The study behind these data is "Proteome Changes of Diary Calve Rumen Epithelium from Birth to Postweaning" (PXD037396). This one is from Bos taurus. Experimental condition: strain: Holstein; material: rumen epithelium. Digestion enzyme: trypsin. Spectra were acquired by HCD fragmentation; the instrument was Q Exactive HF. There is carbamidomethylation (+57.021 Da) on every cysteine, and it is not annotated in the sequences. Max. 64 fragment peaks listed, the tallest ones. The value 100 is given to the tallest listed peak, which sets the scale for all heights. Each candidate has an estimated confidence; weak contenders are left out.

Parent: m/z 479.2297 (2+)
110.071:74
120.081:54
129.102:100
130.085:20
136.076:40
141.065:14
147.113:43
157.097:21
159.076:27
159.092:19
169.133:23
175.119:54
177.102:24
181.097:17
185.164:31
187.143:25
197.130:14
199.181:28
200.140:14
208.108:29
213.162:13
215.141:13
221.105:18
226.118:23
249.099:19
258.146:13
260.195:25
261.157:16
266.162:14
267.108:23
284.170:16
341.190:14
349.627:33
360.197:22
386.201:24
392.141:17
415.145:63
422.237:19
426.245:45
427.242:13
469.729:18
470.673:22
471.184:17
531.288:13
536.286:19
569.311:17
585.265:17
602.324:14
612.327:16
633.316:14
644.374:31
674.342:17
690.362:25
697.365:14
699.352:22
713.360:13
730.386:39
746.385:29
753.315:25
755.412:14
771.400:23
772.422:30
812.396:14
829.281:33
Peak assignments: 110.071 [immonium H] | 120.081 [immonium F] | 129.102 [y1-H2O] | 130.085 [y1-NH3] | 147.113 [y1] | 159.076 [a2] | 159.092 [immonium W] | 341.190 [y3] | 386.201 [y6++] | 674.342 [y5] | 771.400 [y6]
Peptide call: GEPWFHGK (0.85); else GEPWFGHK (0.10)
The order of two neighbouring residues is in doubt.
Error: -5.8 ppm
Intensity explained: 26%
Cleavages seen: 4 of 7
Protein's organism: Bos taurus
Order not fixed by the main ion series: G1-E2, W4-F5, H6-G7